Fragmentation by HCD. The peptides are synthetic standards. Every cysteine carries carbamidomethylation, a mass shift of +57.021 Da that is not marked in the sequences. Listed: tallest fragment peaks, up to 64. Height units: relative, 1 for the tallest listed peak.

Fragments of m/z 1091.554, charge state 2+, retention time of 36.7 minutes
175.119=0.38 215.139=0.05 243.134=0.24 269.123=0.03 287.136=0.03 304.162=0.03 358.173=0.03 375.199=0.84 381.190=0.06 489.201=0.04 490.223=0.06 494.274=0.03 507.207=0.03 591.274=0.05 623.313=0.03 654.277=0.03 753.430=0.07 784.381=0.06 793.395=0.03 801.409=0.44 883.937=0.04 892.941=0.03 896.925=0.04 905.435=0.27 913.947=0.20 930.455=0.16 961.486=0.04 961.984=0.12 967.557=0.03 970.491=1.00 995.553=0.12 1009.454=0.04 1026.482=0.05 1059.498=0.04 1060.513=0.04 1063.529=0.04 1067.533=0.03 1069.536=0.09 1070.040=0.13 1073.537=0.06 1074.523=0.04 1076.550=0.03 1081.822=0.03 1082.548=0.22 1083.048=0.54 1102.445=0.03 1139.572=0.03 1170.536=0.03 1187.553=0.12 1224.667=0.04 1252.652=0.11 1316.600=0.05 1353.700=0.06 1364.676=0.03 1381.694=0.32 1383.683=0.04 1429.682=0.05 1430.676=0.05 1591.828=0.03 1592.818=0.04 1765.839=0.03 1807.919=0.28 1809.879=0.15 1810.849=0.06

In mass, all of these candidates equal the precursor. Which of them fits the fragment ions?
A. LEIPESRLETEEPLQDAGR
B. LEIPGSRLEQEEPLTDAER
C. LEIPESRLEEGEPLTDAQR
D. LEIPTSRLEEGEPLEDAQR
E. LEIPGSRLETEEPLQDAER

Select B (LEIPGSRLEQEEPLTDAER).

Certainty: 0.99
Ions assigned: 175.119: y1, 304.162: y2, 375.199: y3, 490.223: y4, 591.274: y5, 801.409: y7, 930.455: y8, 1059.498: y9, 1187.553: y10, 1316.600: y11, 1429.682: y12, 793.395: y13^2, 913.947: y16^2, 970.491: y17^2, 243.134: b2, 753.430: b7, 995.553: b9, 1252.652: b11, 1381.694: b12, 1591.828: b14, 1807.919: b16, 287.136: y2-NH3, 358.173: y3-NH3, 784.381: y7-NH3, 1170.536: y10-NH3, 1809.879: y16-NH3, 905.435: y16-NH3^2, 961.486: y17-H2O^2, 961.984: y17-NH3^2, 1364.676: b12-NH3, 215.139: a2, 967.557: a9, 1224.667: a11, 1353.700: a12, 1082.548: precursor-H2O^2, 1083.048: precursor-NH3^2, 1430.676: y12 iso1, 1592.818: b14 iso1